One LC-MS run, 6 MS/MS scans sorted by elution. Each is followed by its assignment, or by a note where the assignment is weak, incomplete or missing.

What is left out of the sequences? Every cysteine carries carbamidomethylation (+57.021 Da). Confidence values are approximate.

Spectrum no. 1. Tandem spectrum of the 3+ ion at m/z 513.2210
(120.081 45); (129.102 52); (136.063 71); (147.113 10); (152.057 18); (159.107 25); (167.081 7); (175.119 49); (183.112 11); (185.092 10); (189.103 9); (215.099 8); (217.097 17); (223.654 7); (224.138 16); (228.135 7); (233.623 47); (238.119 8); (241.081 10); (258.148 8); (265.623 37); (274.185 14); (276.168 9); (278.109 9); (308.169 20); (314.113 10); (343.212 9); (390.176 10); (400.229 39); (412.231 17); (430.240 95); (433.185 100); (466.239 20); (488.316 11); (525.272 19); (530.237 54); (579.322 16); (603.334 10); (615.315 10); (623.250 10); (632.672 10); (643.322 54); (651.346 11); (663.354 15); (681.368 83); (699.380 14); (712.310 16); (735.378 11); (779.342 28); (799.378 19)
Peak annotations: y1 175.119; b3^2 217.097; b4^2 265.623; y2 274.185; y3-H3PO4 343.212; y4-H3PO4 430.240; b3 433.185; b4-CH4SO 466.239; b4 530.237; b5-CH4SO 579.322; b5 643.322; b7-H3PO4 799.378
Proposed sequence: M[Oxidation]REPLSS[Phospho]ISS[Phospho]VR, 55% or M[Oxidation]REPLSS[Phospho]IS[Phospho]SVR, 20% or M[Oxidation]REPLS[Phospho]SISS[Phospho]VR, 15% or M[Oxidation]REPLS[Phospho]SIS[Phospho]SVR, 5%

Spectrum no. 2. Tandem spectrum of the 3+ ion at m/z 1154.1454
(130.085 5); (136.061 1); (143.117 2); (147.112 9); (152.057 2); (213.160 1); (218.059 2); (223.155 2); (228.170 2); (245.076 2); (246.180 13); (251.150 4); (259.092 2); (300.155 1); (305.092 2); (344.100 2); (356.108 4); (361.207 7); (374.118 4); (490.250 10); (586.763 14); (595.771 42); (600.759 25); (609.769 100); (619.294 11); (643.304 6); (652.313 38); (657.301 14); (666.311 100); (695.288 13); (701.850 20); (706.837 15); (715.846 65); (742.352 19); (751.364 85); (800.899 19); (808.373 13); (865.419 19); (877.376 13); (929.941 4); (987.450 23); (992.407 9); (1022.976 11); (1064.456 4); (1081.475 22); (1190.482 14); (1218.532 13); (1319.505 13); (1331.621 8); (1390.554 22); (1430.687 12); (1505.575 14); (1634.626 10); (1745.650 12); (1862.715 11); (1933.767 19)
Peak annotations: y1-NH3 130.085; y1 147.112; b2 218.059; y2-H2O 228.170; y2 246.180; int(AVE) 300.155; b3 305.092; b4-H2O 344.100; int(EED-H2O) 356.108; y3 361.207; int(EED) 374.118; y4 490.250; b12-NH3^2 600.759; y5 619.294; b13-NH3^2 657.301; b7 695.288; b14-NH3^2 706.837; b15-NH3^2 742.352; b8 808.373; y7 877.376; y8 992.407; y11-H3PO4 1319.505; y12-H3PO4 1390.554; y13-H3PO4 1505.575; y14-H3PO4 1634.626; y16-H3PO4 1862.715; y17-H3PO4 1933.767
Proposed sequence: CGSGPVHISGQHLVAVEEDAES[Phospho]EDEEEEDVK, 99%

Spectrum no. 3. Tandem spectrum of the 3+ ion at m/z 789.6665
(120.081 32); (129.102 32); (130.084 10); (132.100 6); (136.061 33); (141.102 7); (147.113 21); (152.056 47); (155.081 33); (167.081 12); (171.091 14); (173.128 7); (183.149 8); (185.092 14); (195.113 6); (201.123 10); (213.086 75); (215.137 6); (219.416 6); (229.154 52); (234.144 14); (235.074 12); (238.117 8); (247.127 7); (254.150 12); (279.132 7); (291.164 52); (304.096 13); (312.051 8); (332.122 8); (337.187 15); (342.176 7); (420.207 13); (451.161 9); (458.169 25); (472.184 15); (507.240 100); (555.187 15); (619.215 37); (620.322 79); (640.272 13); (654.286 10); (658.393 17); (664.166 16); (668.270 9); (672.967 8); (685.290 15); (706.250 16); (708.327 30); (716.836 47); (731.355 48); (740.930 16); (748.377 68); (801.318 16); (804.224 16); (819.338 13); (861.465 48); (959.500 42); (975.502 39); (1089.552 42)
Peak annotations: imm(F) 120.081; y1-H2O 129.102; y1-NH3 130.084; y1 147.113; int(SL-CO) 173.128; int(PD-CO) 185.092; int(SL) 201.123; int(PD) 213.086; y2 234.144; b2 235.074; y3 291.164; b3-H3PO4 304.096; int(NNL) 342.176; y4 420.207; b4-H3PO4 451.161; int(PDMN) 458.169; y5 507.240; y6 620.322; b5 664.166; int(PDMNNL) 685.290; y13-NH3^2 708.327; y13^2 716.836; y7-NH3 731.355; y7 748.377; b7-H2O 804.224; y8 861.465; y9 975.502; y10 1089.552
Proposed sequence: M[Oxidation]SS[Phospho]FDASLPDMNNLQISEGSK, 80% or M[Oxidation]S[Phospho]SFDASLPDMNNLQISEGSK, 10% or M[Oxidation]SSFDAS[Phospho]LPDMNNLQISEGSK, 5%

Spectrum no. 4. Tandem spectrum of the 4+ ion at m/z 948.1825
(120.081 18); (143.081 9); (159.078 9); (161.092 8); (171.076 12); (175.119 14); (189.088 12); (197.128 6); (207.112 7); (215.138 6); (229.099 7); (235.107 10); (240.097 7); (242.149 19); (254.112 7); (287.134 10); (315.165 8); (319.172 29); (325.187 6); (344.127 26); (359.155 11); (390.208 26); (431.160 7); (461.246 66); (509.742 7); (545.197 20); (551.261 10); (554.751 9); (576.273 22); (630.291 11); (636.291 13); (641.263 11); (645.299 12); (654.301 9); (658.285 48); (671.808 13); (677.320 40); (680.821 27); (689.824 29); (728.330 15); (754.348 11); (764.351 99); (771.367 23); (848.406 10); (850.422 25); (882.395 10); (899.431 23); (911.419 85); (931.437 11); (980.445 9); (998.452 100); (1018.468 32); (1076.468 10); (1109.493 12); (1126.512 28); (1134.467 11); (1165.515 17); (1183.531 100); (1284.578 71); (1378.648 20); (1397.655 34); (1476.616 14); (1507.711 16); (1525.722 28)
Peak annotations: imm(F) 120.081; int(AA) 143.081; int(TG) 159.078; a2 161.092; b2-H2O 171.076; y1 175.119; b2 189.088; int(LT-H2O) 197.128; int(SF-CO) 207.112; int(LT) 215.138; int(PM) 229.099; int(SF) 235.107; int(IQ) 242.149; int(TGQ) 287.134; int(SNL) 315.165; y3 319.172; int(PMD) 344.127; b4-H3PO4 359.155; y4 390.208; int(PMDS) 431.160; y5 461.246; y11-H2O^2 554.751; y6 576.273; int(PMDSNL) 658.285; y7 677.320; y8 764.351; y9 911.419; y10-H2O 980.445; y10 998.452; y11-NH3 1109.493; y11 1126.512; b10 1134.467; y12-H2O 1165.515; y12 1183.531; y13 1284.578; y14 1397.655; b14-H2O 1476.616; y15-H2O 1507.711; y15 1525.722
Proposed sequence: STST[Phospho]PNVHMVSTTAPMDSNLIQLTGQSFSTDAAGSR, 60% or STS[Phospho]TPNVHMVSTTAPMDSNLIQLTGQSFSTDAAGSR, 25% or STSTPNVHMVS[Phospho]TTAPMDSNLIQLTGQSFSTDAAGSR, 5%

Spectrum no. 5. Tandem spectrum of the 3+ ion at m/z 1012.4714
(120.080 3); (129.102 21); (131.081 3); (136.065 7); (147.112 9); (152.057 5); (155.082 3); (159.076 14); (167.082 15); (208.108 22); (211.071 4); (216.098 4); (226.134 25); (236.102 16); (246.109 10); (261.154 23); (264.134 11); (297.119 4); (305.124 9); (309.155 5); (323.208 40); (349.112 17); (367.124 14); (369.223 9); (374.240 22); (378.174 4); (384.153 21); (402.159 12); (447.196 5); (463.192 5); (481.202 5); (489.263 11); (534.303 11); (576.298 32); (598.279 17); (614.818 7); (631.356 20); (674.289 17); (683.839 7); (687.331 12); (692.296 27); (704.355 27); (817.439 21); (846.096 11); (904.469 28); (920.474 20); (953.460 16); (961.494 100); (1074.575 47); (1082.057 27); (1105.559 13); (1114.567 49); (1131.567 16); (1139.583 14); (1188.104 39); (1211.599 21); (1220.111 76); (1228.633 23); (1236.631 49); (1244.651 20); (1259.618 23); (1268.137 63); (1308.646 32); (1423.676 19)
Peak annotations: y1-H2O 129.102; y2^2 131.081; y1 147.112; int(PG) 155.082; b2 159.076; int(SQ) 216.098; b3 246.109; y2 261.154; int(PPGG) 309.155; int(PPK) 323.208; y3 374.240; b5-H3PO4 402.159; y4 489.263; int(PGGPPK) 534.303; y5 576.298; int(PGSQLD) 598.279; y6-NH3 687.331; y6 704.355; y7 817.439; y8 904.469; y18^2 953.460; y9 961.494; y10 1074.575; y21-H2O^2 1105.559; y21^2 1114.567; y24-NH3^2 1211.599; y24^2 1220.111; y12-CH4SO 1244.651; y25-H2O^2 1259.618; y12 1308.646; y13 1423.676
Proposed sequence: TGSSS[Phospho]PPGGPPKPGSQLDSM[Oxidation]LGSLQSDLNK, 70% or TGSS[Phospho]SPPGGPPKPGSQLDSM[Oxidation]LGSLQSDLNK, 30%

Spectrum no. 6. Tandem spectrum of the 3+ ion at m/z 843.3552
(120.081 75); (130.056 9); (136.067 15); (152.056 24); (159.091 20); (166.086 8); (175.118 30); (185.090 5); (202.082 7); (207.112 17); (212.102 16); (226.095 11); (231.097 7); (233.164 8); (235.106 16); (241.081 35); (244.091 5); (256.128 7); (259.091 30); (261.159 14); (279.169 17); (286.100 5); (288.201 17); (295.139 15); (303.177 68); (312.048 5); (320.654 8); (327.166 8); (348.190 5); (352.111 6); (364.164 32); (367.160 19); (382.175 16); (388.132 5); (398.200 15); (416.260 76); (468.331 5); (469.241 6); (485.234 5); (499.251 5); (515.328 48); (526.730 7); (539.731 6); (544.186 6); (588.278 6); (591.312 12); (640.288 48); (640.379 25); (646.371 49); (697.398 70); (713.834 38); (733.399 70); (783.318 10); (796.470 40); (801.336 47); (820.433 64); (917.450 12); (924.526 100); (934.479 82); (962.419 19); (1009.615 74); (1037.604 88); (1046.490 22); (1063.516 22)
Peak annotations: imm(F) 120.081; y1 175.118; int(NS) 202.082; a2 207.112; int(TE) 231.097; int(FL-CO) 233.164; b2 235.106; int(EE-H2O) 241.081; int(EN) 244.091; int(EE) 259.091; int(FL) 261.159; y3 303.177; int(SFL) 348.190; b3-H2O 364.164; b3 382.175; int(EEE) 388.132; y4 416.260; y5 515.328; y6 646.371; y7 733.399; y8 820.433; y9-NH3 917.450; y9 934.479; y10-NH3 1046.490; y10 1063.516
Proposed sequence: FSFLAS[Phospho]DTEEEEENSSMVLGAR, 70% or FSFLASDT[Phospho]EEEEENSSMVLGAR, 30%

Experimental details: Species of origin: Homo sapiens. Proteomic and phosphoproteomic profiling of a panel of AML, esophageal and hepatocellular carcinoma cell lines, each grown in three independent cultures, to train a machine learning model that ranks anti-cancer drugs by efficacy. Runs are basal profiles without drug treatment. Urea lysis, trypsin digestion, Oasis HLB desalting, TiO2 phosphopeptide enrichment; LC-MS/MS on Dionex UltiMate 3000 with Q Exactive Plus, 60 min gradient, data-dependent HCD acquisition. Sample details: material: cancer cell line. Enzymatic digestion was performed using trypsin. Recorded on Q Exactive Plus.